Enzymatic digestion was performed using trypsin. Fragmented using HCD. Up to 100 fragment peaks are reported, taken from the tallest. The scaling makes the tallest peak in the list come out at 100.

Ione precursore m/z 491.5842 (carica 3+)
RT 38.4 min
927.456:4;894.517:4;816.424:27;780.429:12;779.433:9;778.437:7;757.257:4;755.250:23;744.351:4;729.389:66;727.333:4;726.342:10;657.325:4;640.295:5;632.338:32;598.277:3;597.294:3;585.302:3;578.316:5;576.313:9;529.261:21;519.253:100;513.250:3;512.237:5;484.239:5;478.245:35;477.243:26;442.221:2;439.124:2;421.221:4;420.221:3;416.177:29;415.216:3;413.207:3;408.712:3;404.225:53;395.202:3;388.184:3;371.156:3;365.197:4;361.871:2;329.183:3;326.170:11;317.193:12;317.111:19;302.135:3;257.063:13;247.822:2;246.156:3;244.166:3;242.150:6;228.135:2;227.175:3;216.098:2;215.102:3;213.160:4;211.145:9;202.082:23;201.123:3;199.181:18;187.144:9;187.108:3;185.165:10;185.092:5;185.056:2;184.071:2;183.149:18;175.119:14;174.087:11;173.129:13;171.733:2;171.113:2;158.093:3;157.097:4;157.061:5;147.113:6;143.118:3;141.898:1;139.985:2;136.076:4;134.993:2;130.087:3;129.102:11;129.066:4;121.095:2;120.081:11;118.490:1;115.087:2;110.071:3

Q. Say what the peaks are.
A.
175.12  y1 +R
246.16  y2 +A
317.19  y3 +A
404.23  y4 +S
519.25  y5 +D
632.34  y6 +L
729.39  y7 +P
365.20  y7^2+
816.42  y8 +S
408.71  y8^2+
202.08  b2 +NS
317.11  b3 +D
416.18  b4 +V
529.26  b5 +L
657.33  b6 +Q
744.35  b7 +S
158.09  y1-17
927.46  y9-17
184.07  b2-18
185.06  b2-17
512.24  b5-17
640.30  b6-17
726.34  b7-18
727.33  b7-17
174.09  a2
388.18  a4
157.10  int SP-28
183.15  int PL-28
185.09  int SP
185.17  int VL-28
187.11  int DV-28
211.15  int PL
213.16  int VL
215.10  int DV
216.10  int QS
242.15  int LQ
302.14  int SDV
326.17  int PLD
329.18  int LQS
415.22  int SDVL
484.24  int PLDSA

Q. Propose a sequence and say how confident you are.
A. NSDVLQSPLDSAAR (99%)

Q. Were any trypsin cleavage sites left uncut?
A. No, none.

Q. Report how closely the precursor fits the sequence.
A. The theoretical value, m/z 491.5828, yields a relative error of +2.8 ppm.